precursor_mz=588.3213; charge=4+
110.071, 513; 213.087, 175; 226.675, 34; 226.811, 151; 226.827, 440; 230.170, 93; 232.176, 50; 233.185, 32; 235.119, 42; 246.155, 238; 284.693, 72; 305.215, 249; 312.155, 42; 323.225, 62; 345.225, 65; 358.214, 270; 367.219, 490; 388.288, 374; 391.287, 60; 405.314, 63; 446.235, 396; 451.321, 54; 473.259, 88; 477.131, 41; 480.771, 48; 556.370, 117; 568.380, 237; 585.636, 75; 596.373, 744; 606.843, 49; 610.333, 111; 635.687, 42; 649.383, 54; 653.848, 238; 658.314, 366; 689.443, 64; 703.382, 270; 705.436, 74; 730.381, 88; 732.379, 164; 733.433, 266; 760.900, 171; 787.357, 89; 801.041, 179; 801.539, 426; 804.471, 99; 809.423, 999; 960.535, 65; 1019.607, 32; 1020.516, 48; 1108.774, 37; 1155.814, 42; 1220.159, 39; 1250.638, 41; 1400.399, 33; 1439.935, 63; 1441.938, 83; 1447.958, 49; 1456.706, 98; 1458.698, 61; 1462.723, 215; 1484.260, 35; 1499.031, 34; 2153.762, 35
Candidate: K(tmtpro)YHPDVSK(tmtpro)EPDAEAR
Posterior probability: 99%
Not ruled out: none
Mods: a TMTpro tag on K1 and a TMTpro tag on K8
Intensity explained: 63%
Order not shown by the fragments: K1-Y2, P10-D11, A12-E13, A14-R15
Explained peaks: 246.16 (y2+), 446.24 (y4+), 658.31 (y6+), 787.36 (y7+), 610.33 (y8++), 653.85 (y9++), 703.38 (y10++), 760.90 (y11++), 809.42 (y12++), 585.64 (y13+++), 596.37 (b2+), 733.43 (b3+), 367.22 (b3++), 473.26 (b5++), 635.69 (b11+++), 358.21 (b3-H2O++), 405.31 (a1+), 568.38 (a2+), 705.44 (a3+), 213.09 (int PD), 235.12 (int HP), 312.16 (int PDV), 649.38 (int SK(tmtpro)E), 960.54 (int PDVSK(tmtpro)E), 110.07 (imm(H)), 305.22 (intact tag)

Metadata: Proteolysis: trypsin. The instrument was Orbitrap Fusion Lumos.